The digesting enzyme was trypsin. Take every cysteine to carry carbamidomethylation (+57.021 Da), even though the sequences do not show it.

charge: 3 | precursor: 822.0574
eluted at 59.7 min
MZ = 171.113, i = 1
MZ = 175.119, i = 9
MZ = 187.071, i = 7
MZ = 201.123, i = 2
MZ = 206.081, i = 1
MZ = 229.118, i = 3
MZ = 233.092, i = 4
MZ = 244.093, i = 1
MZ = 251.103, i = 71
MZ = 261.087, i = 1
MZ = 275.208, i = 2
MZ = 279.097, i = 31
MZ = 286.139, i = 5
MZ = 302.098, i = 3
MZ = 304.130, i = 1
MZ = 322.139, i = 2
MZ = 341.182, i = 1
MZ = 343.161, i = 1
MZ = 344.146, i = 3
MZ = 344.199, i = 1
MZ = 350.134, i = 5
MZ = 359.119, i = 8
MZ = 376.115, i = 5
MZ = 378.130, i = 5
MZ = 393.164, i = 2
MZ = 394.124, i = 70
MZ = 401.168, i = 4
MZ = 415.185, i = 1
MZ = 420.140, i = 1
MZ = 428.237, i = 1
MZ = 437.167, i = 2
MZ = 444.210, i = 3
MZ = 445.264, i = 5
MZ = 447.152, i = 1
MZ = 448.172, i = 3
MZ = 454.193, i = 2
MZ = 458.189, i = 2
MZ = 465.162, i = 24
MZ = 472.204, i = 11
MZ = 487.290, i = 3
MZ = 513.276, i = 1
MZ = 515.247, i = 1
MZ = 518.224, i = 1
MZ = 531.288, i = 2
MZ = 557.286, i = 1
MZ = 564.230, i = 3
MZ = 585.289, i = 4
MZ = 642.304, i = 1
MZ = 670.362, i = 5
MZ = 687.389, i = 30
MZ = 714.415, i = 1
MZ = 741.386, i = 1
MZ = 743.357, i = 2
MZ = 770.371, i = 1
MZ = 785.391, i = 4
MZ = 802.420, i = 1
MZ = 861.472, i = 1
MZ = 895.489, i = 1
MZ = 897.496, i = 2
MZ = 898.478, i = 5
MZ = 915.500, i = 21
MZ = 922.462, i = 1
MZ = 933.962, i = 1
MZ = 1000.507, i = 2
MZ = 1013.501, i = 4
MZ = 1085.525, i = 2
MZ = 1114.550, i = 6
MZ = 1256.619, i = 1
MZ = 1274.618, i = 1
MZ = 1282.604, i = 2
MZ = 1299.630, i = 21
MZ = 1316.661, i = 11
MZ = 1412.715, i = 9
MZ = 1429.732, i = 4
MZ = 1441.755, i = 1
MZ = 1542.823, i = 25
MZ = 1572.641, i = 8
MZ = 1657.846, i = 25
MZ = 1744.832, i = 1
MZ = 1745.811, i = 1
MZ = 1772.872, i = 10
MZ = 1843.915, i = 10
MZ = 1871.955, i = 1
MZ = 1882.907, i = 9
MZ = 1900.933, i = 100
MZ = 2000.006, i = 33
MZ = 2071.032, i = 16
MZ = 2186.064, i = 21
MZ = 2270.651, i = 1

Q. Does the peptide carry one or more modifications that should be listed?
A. No modification to report.

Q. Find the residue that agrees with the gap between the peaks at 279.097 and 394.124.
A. The step is 115.027; aspartate (D) has residue mass 115.027 and matches it.

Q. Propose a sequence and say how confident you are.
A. DYDAVGADDIIGQTDIDLENRR
P(correct): 99%
Other possibilities: n/a

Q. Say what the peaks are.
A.
| m/z | ion |
|---|---|
| 1900.933 | y17 |
| 251.103 | a2 |
| 394.124 | b3 |
| 2000.006 | y18 |
| 279.097 | b2 |
| 687.389 | y5 |
| 1657.846 | y14 |
| 1542.823 | y13 |
| 465.162 | b4 |
| 915.500 | y7 |
| 2186.064 | y20 |
| 1299.630 | y11-NH3 |
| 2071.032 | y19 |
| 472.204 | internal DLEN |
| 1316.661 | y11 |
| 1772.872 | y15 |
| 1843.915 | y16 |
| 175.119 | y1 |
| 1412.715 | y12-NH3 |
| 1882.907 | y17-H2O |
| 359.119 | internal GADD |
| 187.071 | internal DA |
| 1114.550 | y9-NH3 |
| 286.139 | internal DAV |
| 445.264 | y3 |
| 898.478 | y7-NH3 |
| 670.362 | y5-NH3 |
| 376.115 | b3-H2O |
| 350.134 | internal YDA |
| 785.391 | y6-NH3 |
| 1429.732 | y12 |
| 1013.501 | y8-NH3 |
| 564.230 | b5 |
| 344.146 | internal DDI |
| 302.098 | internal ADD |
| 229.118 | internal DI |
| 201.123 | internal DI-CO |
| 1000.507 | y18²⁺ |
| 897.496 | y7-H2O |
| 437.167 | a4 |
| 428.237 | y3-NH3 |
| 171.113 | internal AV |
| 802.420 | y6 |
| 447.152 | b4-H2O |
| 343.161 | internal DAVG |
| 261.087 | b2-H2O |
| 244.093 | internal EN |
| 922.462 | y16²⁺ |
| 344.199 | y5²⁺ |
| 513.276 | internal LENR |
| 415.185 | internal ADDI |